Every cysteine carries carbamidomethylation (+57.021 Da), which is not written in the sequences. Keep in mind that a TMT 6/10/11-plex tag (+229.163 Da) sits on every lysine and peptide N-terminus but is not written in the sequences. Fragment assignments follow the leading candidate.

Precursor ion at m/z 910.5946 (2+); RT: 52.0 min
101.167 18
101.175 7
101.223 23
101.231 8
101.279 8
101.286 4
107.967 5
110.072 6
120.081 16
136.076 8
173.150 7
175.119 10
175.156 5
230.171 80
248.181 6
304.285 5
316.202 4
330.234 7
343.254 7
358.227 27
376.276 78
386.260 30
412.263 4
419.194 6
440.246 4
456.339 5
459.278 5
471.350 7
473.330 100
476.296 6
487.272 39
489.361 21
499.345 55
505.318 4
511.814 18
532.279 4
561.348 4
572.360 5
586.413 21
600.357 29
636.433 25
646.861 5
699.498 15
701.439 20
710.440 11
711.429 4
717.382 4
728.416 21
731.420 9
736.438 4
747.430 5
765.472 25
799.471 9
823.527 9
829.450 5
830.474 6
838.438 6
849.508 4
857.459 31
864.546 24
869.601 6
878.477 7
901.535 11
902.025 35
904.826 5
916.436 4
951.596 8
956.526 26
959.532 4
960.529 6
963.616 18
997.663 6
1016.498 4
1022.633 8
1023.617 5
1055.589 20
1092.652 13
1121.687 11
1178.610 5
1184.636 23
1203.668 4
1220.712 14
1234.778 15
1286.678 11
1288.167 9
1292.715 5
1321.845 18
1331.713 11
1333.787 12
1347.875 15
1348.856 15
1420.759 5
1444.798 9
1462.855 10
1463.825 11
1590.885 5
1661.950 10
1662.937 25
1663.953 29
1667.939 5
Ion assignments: 230.171 cleaved tag; 376.276 y1; 386.260 b2; 471.350 a3; 473.330 y2; 499.345 b3; 586.413 y3; 699.498 y4; 710.440 b5; 823.527 b6; 869.601 y6; 951.596 b7; 997.663 y7; 1022.633 b8; 1121.687 b9; 1234.778 b10; 1321.845 y10
Candidates: {"GVLPNIQAVLLPK": "high"}
Chemical formula: C80[13C]8H152N18[15N]2O20 | Error: +2.5 ppm | Share of listed intensity explained: 34% | Bond coverage: 10 of 12 | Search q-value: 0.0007

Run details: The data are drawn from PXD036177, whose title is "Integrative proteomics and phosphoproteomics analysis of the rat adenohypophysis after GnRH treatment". The material is from Rattus norvegicus. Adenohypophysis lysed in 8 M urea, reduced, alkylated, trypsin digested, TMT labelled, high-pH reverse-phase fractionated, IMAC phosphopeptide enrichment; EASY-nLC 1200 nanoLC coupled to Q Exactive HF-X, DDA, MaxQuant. Sample details: material: adenohypophysis; multiplexed conditions: negative control and GnRH (gonadorelin) treated. enzyme=trypsin. Method used for fragmentation: HCD.